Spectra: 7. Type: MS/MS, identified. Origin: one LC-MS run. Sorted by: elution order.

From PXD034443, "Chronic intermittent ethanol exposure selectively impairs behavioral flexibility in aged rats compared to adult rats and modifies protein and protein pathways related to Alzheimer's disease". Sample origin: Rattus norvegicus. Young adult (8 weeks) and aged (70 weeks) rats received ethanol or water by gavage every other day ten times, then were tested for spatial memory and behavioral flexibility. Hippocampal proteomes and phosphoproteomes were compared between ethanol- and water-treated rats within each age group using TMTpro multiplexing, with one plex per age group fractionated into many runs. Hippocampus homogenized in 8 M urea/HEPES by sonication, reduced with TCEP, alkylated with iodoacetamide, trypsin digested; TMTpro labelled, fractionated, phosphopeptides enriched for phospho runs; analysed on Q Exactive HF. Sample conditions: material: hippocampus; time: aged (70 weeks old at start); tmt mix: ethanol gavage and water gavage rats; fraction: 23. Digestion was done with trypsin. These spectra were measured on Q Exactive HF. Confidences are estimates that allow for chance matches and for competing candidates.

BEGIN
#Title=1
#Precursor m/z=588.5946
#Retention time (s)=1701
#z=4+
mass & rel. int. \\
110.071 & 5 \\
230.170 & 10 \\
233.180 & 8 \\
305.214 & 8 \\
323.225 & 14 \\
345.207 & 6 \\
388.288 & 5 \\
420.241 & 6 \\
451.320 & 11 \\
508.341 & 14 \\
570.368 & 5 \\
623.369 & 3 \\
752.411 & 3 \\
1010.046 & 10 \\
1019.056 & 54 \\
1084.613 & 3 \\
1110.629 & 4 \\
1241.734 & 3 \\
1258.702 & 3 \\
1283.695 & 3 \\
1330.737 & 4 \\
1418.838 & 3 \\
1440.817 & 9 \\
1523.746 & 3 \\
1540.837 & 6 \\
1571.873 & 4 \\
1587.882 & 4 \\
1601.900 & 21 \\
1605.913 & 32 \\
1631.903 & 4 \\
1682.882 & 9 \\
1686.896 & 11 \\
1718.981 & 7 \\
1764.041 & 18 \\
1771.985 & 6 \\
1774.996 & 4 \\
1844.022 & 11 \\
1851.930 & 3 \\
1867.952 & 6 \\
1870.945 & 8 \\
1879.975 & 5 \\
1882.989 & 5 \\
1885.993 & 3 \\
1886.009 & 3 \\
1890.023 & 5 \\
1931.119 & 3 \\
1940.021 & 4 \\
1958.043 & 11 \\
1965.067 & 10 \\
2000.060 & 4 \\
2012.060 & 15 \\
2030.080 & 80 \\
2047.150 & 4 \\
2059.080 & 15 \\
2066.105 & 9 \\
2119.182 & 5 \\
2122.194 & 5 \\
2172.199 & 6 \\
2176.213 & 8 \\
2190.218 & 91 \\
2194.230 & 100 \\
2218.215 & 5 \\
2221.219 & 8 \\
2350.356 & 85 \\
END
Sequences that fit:
- [+304.2071]-DK[+304.2071]EEGK[+304.2071]EDGK[+304.2071], probability 0.90
Monoisotopic mass: 2350.3486 Da; Protein match: Rab-like protein 6 (Rabl6, A6JT87)
Annotated peaks:
451.320	y1
508.341	y2
623.369	y3
752.411	y4
1241.734	y6
420.241	b1
1110.629	b4
1844.022	b8
305.214	tag ion

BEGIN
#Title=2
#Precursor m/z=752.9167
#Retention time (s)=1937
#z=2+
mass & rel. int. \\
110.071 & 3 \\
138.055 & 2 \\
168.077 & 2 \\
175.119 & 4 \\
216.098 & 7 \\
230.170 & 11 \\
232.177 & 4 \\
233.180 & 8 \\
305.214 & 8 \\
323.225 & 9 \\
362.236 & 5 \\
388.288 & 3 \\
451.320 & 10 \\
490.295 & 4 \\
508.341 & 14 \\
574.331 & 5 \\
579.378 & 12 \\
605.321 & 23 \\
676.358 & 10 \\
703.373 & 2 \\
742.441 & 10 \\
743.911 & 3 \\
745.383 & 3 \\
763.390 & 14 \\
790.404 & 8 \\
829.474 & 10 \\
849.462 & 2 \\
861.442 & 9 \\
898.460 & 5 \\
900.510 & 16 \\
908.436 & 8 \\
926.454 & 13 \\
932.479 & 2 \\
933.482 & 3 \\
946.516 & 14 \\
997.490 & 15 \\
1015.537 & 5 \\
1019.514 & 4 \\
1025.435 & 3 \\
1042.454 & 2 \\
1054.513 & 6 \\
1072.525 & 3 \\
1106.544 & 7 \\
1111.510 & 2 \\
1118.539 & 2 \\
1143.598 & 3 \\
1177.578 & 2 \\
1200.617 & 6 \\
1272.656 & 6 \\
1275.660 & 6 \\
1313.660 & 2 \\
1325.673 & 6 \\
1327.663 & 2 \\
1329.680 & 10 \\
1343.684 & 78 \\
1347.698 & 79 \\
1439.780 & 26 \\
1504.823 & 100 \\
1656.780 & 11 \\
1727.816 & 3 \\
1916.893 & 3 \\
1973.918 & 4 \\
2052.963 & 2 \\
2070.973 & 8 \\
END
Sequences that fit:
- [+304.2071]-GQDASYAGK[+304.2071], probability 0.99
Monoisotopic mass: 1503.8179 Da; Protein match: Neuronal tyrosine-phosphorylated phosphoinositide-3-kinase adaptor 2 (Nyap2, A0A8I5ZK71)
Annotated peaks:
451.320	y1
508.341	y2
579.378	y3
742.441	y4
829.474	y5
900.510	y6
1015.537	y7
1143.598	y8
362.236	b1
490.295	b2
605.321	b3
676.358	b4
763.390	b5
926.454	b6
997.490	b7
1054.513	b8
745.383	b5-H2O
908.436	b6-H2O
898.460	a6
743.911	parent-H2O²⁺
1504.823	parent
305.214	tag ion

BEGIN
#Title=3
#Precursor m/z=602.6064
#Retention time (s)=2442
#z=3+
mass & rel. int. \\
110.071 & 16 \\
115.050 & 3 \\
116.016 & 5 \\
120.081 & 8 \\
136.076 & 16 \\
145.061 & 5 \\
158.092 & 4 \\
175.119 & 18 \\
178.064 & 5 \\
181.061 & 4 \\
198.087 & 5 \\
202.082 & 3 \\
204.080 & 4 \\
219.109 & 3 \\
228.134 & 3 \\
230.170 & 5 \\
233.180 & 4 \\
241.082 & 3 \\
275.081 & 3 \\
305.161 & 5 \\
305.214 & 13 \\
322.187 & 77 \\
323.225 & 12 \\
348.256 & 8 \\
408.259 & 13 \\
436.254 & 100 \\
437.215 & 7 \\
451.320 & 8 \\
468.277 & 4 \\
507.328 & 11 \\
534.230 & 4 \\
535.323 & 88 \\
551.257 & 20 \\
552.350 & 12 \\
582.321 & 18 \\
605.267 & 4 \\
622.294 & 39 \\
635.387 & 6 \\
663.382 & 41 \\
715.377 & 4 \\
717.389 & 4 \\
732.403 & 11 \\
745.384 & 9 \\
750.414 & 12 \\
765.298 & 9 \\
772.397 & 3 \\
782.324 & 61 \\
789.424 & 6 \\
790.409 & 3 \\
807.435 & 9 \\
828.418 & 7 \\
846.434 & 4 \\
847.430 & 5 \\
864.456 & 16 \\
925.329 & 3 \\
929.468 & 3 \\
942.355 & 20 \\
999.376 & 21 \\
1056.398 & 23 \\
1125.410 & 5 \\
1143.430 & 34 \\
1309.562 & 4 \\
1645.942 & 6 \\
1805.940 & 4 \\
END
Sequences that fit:
- [+304.2071]-MVQSGGC[+57.0215]C[+57.0215]ANDFR, probability 0.99
Monoisotopic mass: 1804.7979 Da
Annotated peaks:
175.119	y1
322.187	y2
437.215	y3
219.109	y3²⁺
551.257	y4
622.294	y5
782.324	y6
942.355	y7
999.376	y8
1056.398	y9
1143.430	y10
436.254	b1
535.323	b2
663.382	b3
750.414	b4
807.435	b5
864.456	b6
158.092	y1-NH3
305.161	y2-NH3
534.230	y4-NH3
605.267	y5-NH3
765.298	y6-NH3
925.329	y7-NH3
1125.410	y10-H2O
732.403	b4-H2O
789.424	b5-H2O
790.409	b5-NH3
847.430	b6-NH3
408.259	a1
507.328	a2
635.387	a3
115.050	internal-GG
145.061	internal-SG
202.082	internal-SGG
228.134	internal-VQ
275.081	internal-GGC[+57.0215]
120.081	F immonium
305.214	tag ion

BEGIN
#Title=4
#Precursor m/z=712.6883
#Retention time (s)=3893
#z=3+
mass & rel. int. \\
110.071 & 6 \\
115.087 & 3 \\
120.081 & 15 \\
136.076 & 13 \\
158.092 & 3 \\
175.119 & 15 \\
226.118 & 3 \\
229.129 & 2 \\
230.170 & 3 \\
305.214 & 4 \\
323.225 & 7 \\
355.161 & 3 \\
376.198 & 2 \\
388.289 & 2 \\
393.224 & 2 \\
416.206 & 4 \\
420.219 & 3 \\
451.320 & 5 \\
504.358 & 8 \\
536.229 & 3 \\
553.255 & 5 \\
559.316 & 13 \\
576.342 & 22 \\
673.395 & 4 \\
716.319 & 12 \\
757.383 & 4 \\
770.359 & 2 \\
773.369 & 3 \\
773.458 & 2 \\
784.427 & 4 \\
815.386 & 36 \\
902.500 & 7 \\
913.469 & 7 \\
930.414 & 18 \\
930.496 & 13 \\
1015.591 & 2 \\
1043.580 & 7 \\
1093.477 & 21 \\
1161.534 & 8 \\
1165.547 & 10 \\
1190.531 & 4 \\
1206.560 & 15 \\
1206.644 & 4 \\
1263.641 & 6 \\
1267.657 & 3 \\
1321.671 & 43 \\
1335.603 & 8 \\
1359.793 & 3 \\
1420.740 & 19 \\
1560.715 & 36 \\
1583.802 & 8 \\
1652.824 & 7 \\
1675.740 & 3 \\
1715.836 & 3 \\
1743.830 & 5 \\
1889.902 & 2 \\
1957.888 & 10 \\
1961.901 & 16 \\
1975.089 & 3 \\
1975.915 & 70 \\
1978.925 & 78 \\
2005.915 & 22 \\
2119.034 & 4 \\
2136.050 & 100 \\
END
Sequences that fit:
- [+304.2071]-RDPQELYDVYC[+57.0215]FAR, probability 0.99
Monoisotopic mass: 2135.0431 Da; Protein match: Neurocan core protein (Ncan, P55067)
Annotated peaks:
175.119	y1
393.224	y3
553.255	y4
716.319	y5
815.386	y6
930.414	y7
1093.477	y8
1206.560	y9
1335.603	y10
1560.715	y12
1675.740	y13
576.342	b2
673.395	b3
930.496	b5
1043.580	b6
1206.644	b7
1321.671	b8
1420.740	b9
1583.802	b10
1743.830	b11
158.092	y1-NH3
229.129	y2-NH3
376.198	y3-NH3
536.229	y4-NH3
559.316	b2-NH3
784.427	b4-NH3
913.469	b5-NH3
902.500	a5
1015.591	a6
1715.836	a11
2136.050	parent
226.118	internal-PQ
355.161	internal-PQE
120.081	F immonium
136.076	Y immonium
305.214	tag ion

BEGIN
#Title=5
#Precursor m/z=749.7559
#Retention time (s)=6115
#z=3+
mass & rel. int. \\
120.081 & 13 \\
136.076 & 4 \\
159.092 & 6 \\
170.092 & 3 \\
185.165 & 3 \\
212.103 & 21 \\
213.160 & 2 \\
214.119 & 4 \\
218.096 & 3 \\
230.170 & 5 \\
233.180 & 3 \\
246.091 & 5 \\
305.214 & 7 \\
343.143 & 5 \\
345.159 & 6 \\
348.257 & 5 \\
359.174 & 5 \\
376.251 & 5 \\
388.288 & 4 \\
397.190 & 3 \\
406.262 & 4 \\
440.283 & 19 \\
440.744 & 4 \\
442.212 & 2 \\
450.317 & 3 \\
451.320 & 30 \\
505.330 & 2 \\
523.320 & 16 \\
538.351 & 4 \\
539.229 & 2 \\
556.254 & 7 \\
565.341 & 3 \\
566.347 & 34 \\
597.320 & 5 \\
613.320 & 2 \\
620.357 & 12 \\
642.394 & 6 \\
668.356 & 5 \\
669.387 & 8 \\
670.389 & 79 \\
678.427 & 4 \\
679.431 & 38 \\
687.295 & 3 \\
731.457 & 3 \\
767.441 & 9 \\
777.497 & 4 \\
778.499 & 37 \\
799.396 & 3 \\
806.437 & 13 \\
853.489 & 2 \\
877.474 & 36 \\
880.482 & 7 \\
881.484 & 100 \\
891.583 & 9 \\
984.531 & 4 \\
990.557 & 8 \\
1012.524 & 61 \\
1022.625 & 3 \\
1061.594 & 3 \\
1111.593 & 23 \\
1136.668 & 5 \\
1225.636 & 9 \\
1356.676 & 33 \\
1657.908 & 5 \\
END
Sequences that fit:
- [+304.2071]-AFFPNMVNMIVLDK[+304.2071], probability 0.99
Monoisotopic mass: 2246.2452 Da; Protein match: Protein-arginine deiminase type-2 (Padi2, P20717)
Annotated peaks:
451.320	y1
566.347	y2
679.431	y3
778.499	y4
891.583	y5
1022.625	y6
1136.668	y7
376.251	b1
523.320	b2
670.389	b3
767.441	b4
881.484	b5
1012.524	b6
1111.593	b7
1225.636	b8
1356.676	b9
348.257	a1
642.394	a3
853.489	a5
984.531	a6
185.165	internal-IV-CO
212.103	internal-PN
213.160	internal-IV
214.119	internal-VN
218.096	internal-NM-CO
246.091	internal-NM
343.143	internal-PNM
345.159	internal-NMV
359.174	internal-FPN
442.212	internal-PNMV
556.254	internal-PNMVN
687.295	internal-PNMVNM
120.081	F immonium
305.214	tag ion

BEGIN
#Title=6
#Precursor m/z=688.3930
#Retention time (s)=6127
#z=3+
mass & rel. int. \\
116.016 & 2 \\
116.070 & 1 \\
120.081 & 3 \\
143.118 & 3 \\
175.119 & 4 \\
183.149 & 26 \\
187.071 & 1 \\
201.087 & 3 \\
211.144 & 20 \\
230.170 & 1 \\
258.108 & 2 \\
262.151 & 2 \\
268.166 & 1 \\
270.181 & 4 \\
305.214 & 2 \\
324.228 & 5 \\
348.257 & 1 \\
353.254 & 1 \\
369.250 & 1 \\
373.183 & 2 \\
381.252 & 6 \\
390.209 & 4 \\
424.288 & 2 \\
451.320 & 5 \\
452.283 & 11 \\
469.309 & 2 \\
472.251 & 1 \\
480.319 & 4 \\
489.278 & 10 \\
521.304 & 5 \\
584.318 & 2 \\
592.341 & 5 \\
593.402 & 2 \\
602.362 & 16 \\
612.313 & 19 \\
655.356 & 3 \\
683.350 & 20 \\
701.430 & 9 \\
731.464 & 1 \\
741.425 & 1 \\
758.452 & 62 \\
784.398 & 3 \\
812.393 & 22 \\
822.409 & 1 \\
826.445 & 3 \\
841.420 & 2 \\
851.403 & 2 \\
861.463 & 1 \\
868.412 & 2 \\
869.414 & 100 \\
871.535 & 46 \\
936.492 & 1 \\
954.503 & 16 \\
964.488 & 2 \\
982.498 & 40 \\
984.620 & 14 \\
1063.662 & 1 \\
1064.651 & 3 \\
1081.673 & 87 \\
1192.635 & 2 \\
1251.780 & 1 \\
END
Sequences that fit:
- [+304.2071]-FC[+57.0215]AEGIPLLGVLVQSR, probability 0.99
Monoisotopic mass: 2062.1570 Da
Annotated peaks:
175.119	y1
262.151	y2
390.209	y3
489.278	y4
602.362	y5
701.430	y6
758.452	y7
871.535	y8
984.620	y9
1081.673	y10
1251.780	y12
452.283	b1
612.313	b2
683.350	b3
812.393	b4
869.414	b5
982.498	b6
1192.635	b8
373.183	y3-NH3
472.251	y4-NH3
741.425	y7-NH3
1063.662	y10-H2O
1064.651	y10-NH3
851.403	b5-H2O
964.488	b6-H2O
424.288	a1
584.318	a2
655.356	a3
784.398	a4
841.420	a5
954.503	a6
183.149	internal-IP-CO
187.071	internal-EG
201.087	internal-AE
211.144	internal-IP
258.108	internal-AEG
268.166	internal-GIP
270.181	internal-LGV
324.228	internal-IPL
369.250	internal-GVLV
381.252	internal-GIPL
480.319	internal-PLLGV
593.402	internal-PLLGVL
120.081	F immonium
305.214	tag ion

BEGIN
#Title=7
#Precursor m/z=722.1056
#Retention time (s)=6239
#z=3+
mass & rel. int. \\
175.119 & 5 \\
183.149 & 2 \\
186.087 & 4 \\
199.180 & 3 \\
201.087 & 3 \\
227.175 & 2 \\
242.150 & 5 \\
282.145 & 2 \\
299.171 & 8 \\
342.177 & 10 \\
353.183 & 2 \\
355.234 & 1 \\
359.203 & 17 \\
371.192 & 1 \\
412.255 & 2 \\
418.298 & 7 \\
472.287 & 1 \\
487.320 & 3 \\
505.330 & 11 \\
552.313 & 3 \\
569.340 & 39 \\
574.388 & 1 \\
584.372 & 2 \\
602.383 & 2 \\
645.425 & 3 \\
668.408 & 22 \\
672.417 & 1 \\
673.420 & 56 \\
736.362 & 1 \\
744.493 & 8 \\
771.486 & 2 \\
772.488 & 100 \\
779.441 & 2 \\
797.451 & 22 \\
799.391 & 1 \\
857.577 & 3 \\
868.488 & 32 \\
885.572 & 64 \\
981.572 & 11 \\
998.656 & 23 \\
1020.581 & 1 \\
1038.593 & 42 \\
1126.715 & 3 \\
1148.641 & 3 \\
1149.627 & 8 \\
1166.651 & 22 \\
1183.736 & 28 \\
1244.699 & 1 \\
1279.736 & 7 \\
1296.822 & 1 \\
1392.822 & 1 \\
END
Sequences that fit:
- [+304.2071]-LSPAVLLQGLAEVPIPSR, probability 0.99
Monoisotopic mass: 2163.2952 Da; Protein match: Sodium-driven chloride bicarbonate exchanger (Slc4a10, Q80ZA5)
Annotated peaks:
175.119	y1
359.203	y3
472.287	y4
569.340	y5
668.408	y6
797.451	y7
868.488	y8
981.572	y9
1038.593	y10
1166.651	y11
1279.736	y12
1392.822	y13
418.298	b1
505.330	b2
602.383	b3
673.420	b4
772.488	b5
885.572	b6
998.656	b7
1126.715	b8
1183.736	b9
1296.822	b10
342.177	y3-NH3
552.313	y5-NH3
779.441	y7-H2O
1020.581	y10-H2O
1148.641	y11-H2O
1149.627	y11-NH3
487.320	b2-H2O
584.372	b3-H2O
574.388	a3
645.425	a4
744.493	a5
857.577	a6
186.087	internal-QG
199.180	internal-LL-CO
201.087	internal-AE
227.175	internal-LL
242.150	internal-LQ
299.171	internal-LQG
355.234	internal-LLQ
371.192	internal-GLAE
412.255	internal-LLQG